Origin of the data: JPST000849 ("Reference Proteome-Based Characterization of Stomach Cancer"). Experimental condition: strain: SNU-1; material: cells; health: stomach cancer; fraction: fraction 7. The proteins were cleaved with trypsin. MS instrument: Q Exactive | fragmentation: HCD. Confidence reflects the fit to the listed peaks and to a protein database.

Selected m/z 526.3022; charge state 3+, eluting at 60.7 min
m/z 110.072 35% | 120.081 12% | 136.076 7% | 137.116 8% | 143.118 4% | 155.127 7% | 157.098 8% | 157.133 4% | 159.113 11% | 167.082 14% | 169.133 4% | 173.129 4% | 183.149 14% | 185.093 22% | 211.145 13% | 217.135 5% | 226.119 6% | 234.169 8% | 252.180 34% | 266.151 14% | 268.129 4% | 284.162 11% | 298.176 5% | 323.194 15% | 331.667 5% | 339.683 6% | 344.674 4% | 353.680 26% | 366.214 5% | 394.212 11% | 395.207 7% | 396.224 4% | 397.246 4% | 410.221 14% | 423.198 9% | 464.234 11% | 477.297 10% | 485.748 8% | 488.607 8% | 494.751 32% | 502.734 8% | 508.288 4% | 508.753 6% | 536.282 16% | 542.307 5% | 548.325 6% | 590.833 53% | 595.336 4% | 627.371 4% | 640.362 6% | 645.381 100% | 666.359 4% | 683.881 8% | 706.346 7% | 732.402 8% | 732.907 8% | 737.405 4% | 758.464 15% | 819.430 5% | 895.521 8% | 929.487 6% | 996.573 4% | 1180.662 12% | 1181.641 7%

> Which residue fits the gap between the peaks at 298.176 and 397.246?
The spacing comes out at 99.070. That corresponds to valine (V), residue mass 99.068.

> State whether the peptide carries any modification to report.
Yes, the peptide is modified: a heavy SILAC label on K16.

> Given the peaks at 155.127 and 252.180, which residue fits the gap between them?
It works out to 97.053, which fits proline (P) (residue mass 97.053).

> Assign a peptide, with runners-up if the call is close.
LPSVPSTHLPAGPAPK(+8.01)
Assignment confidence: 99%

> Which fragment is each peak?
110.072 is immonium H | 137.116 is y(1)-H2O | 155.127 is y(1) | 157.098 is internal-PS-CO | 167.082 is internal-PS-H2O | 183.149 is a(2) | 185.093 is internal-PS | 211.145 is b(2) | 226.119 is internal-PAG | 234.169 is y(2)-H2O | 252.180 is y(2) | 266.151 is y(6)-NH3++ | 284.162 is internal-PSV | 298.176 is b(3) | 323.194 is y(7)++ | 397.246 is b(4) | 410.221 is b(8)++ | 423.198 is internal-PSTH | 477.297 is y(5) | 488.607 is y(15)+++ | 536.282 is internal-PSTHL | 542.307 is y(11)++ | 548.325 is y(6) | 590.833 is y(12)++ | 640.362 is y(13)++ | 645.381 is y(7) | 683.881 is y(14)++ | 732.402 is y(15)++ | 732.907 is y(15)++ isotope | 758.464 is y(8) | 819.430 is b(8) | 895.521 is y(9) | 996.573 is y(10) | 1180.662 is y(12)